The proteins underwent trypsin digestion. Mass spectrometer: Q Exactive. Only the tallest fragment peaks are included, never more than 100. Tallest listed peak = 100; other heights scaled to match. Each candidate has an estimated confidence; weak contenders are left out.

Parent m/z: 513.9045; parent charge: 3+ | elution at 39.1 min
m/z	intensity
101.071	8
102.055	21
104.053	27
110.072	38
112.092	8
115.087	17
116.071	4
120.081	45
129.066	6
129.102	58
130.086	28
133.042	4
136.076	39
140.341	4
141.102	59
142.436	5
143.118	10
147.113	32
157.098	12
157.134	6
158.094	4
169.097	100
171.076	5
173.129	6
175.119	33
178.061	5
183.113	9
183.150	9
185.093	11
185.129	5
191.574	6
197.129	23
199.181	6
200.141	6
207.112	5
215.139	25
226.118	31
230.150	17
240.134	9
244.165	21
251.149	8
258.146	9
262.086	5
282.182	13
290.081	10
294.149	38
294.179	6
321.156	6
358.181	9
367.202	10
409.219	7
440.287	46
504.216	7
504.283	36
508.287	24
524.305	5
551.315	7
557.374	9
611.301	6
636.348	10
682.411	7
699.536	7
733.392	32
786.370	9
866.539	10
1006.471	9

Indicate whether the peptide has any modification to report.
Yes. To report: carbamidomethylation on C1.

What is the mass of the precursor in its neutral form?
Computed: 1538.692 Da. Method: (m/z − 1.00728) × 3.

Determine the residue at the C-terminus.
Arginine [R].

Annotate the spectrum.
136.076 imm(Y); 175.119 y1; 733.392 y6; 104.053 imm(M); 508.287 y4; 102.055 imm(E); 367.202 y6++; 290.081 b2; 636.348 y5; 101.071 imm(Q); 409.219 y3; 321.156 y2-NH3; 262.086 a2; 133.042 a1; 158.094 y1-NH3

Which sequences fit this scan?
C(cam)EVETGMPQVAYR
Estimated confidence: high
Runners-up: none close

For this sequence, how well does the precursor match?
Theory gives m/z 513.9025; the error is then +3.8 ppm.

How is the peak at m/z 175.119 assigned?
m/z 175.119: y1, the last residue (R), charge 1+.